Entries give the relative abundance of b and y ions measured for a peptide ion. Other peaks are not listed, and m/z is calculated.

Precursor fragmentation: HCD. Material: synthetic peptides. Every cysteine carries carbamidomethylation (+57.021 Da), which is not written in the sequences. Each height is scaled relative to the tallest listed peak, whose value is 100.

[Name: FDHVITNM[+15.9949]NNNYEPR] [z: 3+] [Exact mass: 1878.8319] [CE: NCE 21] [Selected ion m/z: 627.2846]
#mz	norm. int.	Ion
175.119	8	y1
272.172	100	y2
339.664	3	y5^2
396.685	11	y6^2
400.162	8	b3
401.214	50	y3
414.206	6	b7^2
453.707	11	y7^2
487.724	33	b8^2
499.230	22	b4
527.225	28	y8^2
544.745	19	b9^2
564.278	81	y4
584.246	22	y9^2
601.767	39	b10^2
612.314	53	b5
634.770	28	y10^2
658.788	44	b11^2
678.321	81	y5
691.312	8	y11^2
713.362	17	b6
740.320	19	b12^2
792.363	33	y6
804.841	19	b13^2
809.376	11	y13^2
827.405	22	b7
906.406	36	y7
974.440	17	b8
1053.442	3	y8
1088.483	6	b9
1202.526	3	b10

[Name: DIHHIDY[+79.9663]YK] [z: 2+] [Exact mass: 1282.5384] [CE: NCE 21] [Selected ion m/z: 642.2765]
#mz	norm. int.	Ion
147.113	8	y1
310.176	7	y2
366.177	44	b3
459.691	3	y6^2
503.236	17	b4
528.221	100	y7^2
553.206	21	y3
584.763	54	y8^2
616.320	13	b5
668.233	23	y4
731.347	20	b6
781.317	24	y5
918.376	57	y6
974.377	9	b7
1055.435	6	y7
1137.440	17	b8

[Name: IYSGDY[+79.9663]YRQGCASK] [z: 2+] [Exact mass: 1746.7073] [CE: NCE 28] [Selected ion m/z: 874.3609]
#mz	norm. int.	Ion
147.113	6	y1
234.145	9	y2
277.155	16	b2
305.182	6	y3
364.187	4	b3
465.213	2	y4
522.234	5	y5
536.235	3	b5
606.747	14	y9^2
650.293	6	y6
664.260	4	y10^2
692.771	25	y11^2
736.287	100	y12^2
757.792	1	b12^2
779.265	2	b6
806.394	6	y7
817.819	60	y13^2
969.457	8	y8
1098.429	4	b8
1212.487	9	y9
1226.488	3	b9
1283.509	1	b10
1327.514	3	y10
1384.535	8	y11
1443.540	4	b11
1471.567	27	y12
1514.577	6	b12
1634.630	1	y13

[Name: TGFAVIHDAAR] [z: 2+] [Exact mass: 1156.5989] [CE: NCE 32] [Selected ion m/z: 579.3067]
#mz	norm. int.	Ion
159.076	10	b2
175.119	14	y1
246.156	3	y2
285.143	10	y5^2
306.145	44	b3
317.193	22	y3
341.685	12	y6^2
377.182	48	b4
391.219	15	y7^2
426.738	26	y8^2
432.220	23	y4
476.250	22	b5
500.272	21	y9^2
528.783	13	y10^2
569.279	78	y5
589.334	5	b6
682.363	100	y6
726.393	2	b7
781.432	50	y7
841.420	3	b8
852.469	41	y8
912.457	2	b9
983.495	2	b10
999.537	6	y9
1056.558	2	y10

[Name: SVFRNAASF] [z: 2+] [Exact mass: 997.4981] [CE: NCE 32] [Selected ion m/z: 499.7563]
#mz	norm. int.	Ion
166.086	95	y1
187.108	18	b2
253.118	72	y2
302.664	1	b5^2
338.182	7	b6^2
373.701	2	b7^2
417.217	2	b8^2
490.277	8	b4
604.320	11	b5
665.337	9	y6
675.357	36	b6
746.394	100	b7
812.405	69	y7
833.426	49	b8

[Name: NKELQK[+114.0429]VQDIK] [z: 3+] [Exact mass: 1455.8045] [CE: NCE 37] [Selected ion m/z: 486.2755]
#mz	norm. int.	Ion
147.113	65	y1
243.145	20	b2
260.197	100	y2
301.679	1	y5^2
372.188	31	b3
375.224	25	y3
422.748	1	y6^2
428.238	6	b6^2
477.772	2	b7^2
485.272	42	b4
503.282	40	y4
541.801	2	b8^2
599.315	2	b9^2
602.351	46	y5
613.330	18	b5
671.888	4	y10^2
844.489	9	y6
855.468	3	b6
954.537	2	b7
972.547	2	y7
1085.631	2	y8

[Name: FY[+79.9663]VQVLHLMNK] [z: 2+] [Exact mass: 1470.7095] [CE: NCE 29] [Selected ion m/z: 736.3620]
#mz	norm. int.	Ion
147.113	15	y1
261.156	28	y2
391.105	100	b2
392.196	21	y3
484.225	2	b7^2
490.174	45	b3
491.779	2	y8^2
505.280	23	y4
540.768	6	b8^2
541.313	12	y9^2
606.288	1	b9^2
618.232	36	b4
642.339	41	y5
662.828	14	y10^2
663.309	8	b10^2
717.301	22	b5
755.423	61	y6
830.385	6	b6
854.492	44	y7
967.444	14	b7
982.550	35	y8
1080.528	17	b8
1081.619	51	y9
1211.568	17	b9
1324.648	5	y10
1325.611	13	b10

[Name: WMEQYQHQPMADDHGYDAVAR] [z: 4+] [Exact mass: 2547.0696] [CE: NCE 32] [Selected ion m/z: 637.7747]
#mz	norm. int.	Ion
175.119	11	y1
246.156	2	y2
318.127	8	b2
416.262	20	y4
444.720	18	y8^2
447.170	2	b3
473.210	3	y13^3
502.233	24	y9^2
531.289	15	y5
559.747	9	y10^2
561.583	6	y15^3
595.265	18	y11^2
604.269	2	y16^3
658.623	8	y17^3
660.786	17	y12^2
680.284	2	b10^2
694.352	16	y6
701.310	9	y18^3
709.312	100	y13^2
744.324	18	y19^3
751.373	52	y7
773.341	6	y14^2
788.004	26	y20^3
841.871	11	y15^2
888.432	19	y8
987.432	8	y17^2
1003.459	8	y9
1118.486	3	y10
1189.523	8	y11
1417.616	14	y13